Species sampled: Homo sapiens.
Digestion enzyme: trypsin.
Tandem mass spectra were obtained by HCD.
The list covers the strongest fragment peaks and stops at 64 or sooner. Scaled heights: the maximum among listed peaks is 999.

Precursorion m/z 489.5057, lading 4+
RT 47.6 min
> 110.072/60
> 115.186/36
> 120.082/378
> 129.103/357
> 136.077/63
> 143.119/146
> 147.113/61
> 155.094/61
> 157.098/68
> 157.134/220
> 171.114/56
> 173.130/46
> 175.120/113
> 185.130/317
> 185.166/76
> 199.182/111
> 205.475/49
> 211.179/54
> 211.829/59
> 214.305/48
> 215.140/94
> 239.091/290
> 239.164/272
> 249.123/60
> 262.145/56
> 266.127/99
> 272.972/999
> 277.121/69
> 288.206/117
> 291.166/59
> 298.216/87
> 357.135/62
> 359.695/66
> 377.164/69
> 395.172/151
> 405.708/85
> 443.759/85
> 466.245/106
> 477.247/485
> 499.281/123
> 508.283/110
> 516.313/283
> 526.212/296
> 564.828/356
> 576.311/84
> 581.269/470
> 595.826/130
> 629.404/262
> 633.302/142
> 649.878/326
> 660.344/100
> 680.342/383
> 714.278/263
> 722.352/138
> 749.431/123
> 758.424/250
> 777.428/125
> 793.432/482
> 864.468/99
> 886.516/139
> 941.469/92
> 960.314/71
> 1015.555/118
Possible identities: {"HQEMMGLIEKDNQLLR": "firm, 99%"}
Modifications: none | Molecular formula: C82H139N25O26S2 | Monoisotopic mass: 1953.9765 Da | Precursor error: +8.8 ppm | Share of listed intensity explained: 25% | Organism: Homo sapiens | Measured neutral mass: 1953.994 Da | Order not fixed by the main ion series: H1-Q2, D11-L14
Explained peaks:
* 110.072 = imm H
* 175.120 = y1
* 266.127 = b2
* 288.206 = y2
* 377.164 = b3-H2O
* 395.172 = b3
* 443.759 = y7^2
* 499.281 = y8-H2O^2
* 508.283 = y8^2
* 526.212 = b4
* 564.828 = y9^2
* 649.878 = y11^2
* 714.278 = b6
* 758.424 = y6
* 886.516 = y7
* 1015.555 = y8